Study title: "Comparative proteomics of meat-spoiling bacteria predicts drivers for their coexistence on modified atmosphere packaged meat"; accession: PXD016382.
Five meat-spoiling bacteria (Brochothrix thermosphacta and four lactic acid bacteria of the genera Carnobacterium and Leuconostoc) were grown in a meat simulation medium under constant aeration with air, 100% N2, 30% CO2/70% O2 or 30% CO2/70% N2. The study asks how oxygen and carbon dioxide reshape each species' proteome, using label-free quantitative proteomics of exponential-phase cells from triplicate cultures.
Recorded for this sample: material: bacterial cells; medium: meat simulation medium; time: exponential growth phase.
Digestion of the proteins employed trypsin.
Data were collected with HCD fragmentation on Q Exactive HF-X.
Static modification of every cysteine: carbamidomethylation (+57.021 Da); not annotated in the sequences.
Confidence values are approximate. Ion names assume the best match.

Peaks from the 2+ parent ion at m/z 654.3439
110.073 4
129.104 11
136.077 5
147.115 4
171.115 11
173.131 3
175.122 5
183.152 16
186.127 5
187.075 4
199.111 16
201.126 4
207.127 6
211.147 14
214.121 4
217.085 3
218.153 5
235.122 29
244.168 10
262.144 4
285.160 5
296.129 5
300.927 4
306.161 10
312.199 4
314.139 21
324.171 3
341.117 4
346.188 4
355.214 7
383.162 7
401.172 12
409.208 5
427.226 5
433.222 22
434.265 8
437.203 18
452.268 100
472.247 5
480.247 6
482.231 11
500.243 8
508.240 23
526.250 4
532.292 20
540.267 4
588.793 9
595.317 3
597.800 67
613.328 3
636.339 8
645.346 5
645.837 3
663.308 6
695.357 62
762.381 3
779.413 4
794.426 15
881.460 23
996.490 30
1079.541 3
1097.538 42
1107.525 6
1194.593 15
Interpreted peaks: {"y1 +R": 175.122, "y3 +NG": 346.188, "y4 +S": 433.222, "y5 +V": 532.292, "y6 +Y": 695.357, "y7 +V": 794.426, "y8 +S": 881.460, "y9 +D": 996.490, "y10 +T": 1097.538, "y11 +P": 1194.593, "y11++": 597.800, "b2 +IP": 211.147, "b3 +T": 312.199, "b4 +D": 427.226, "b6 +SV": 613.328, "y10-H2O++": 540.267, "y11-H2O++": 588.793, "b6-H2O": 595.317, "a2": 183.152, "internal PT-CO": 171.115, "internal PT": 199.111, "internal TD": 217.085, "internal PTD-H2O": 296.129, "internal PTD": 314.139, "internal PTDS": 401.172, "internal PTDSV": 500.243, "internal PTDSVY": 663.308, "imm(Y)": 136.077}
Match: IPTDSVYVSNGR - high
Modified residues: none
Calculated mass: 1306.6517 Da
Precursor mass error: +16.4 ppm
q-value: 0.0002
Protein match: 5-deoxy-glucuronate isomerase (iolB, A0A2X0RZX5)
Location: 82-93
Precursor neutral mass: 1306.673 Da
Residues the ladder does not order: N10-G11